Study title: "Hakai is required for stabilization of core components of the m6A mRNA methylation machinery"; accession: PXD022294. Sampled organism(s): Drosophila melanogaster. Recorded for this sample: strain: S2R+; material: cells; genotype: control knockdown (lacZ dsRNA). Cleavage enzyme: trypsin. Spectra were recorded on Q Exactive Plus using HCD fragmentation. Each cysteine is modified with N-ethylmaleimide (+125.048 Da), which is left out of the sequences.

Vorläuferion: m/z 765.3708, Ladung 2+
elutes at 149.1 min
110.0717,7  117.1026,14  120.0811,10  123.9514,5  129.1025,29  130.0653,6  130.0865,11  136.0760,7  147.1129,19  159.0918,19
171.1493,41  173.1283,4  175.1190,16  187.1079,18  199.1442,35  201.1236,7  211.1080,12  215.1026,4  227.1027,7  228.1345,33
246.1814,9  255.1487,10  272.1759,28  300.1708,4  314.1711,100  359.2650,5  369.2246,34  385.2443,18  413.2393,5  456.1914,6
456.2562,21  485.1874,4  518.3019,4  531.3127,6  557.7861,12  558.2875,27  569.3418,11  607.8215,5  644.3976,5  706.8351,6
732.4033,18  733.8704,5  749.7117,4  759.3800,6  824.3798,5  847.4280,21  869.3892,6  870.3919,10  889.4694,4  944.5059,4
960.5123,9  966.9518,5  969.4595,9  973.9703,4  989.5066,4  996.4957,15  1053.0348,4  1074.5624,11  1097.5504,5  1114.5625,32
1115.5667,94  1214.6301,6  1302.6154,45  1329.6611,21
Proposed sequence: VQCNLDYISPPR (very high, 99%)
Modifications: only the fixed ones; Chemical formula: C67H104N18O21S; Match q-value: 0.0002; Organism: Drosophila melanogaster; Order not fixed by the main ion series: V1-Q2
Assignments:
1302.6154 → y10
369.2246 → y3
228.1345 → b2
847.4280 → y7
456.2562 → y4
732.4033 → y6
175.1190 → y1
211.1080 → b2-NH3
569.3418 → y5
1074.5624 → y9
255.1487 → y2-NH3
960.5123 → y8
136.0760 → immonium Y
456.1914 → b3
706.8351 → y11-H2O++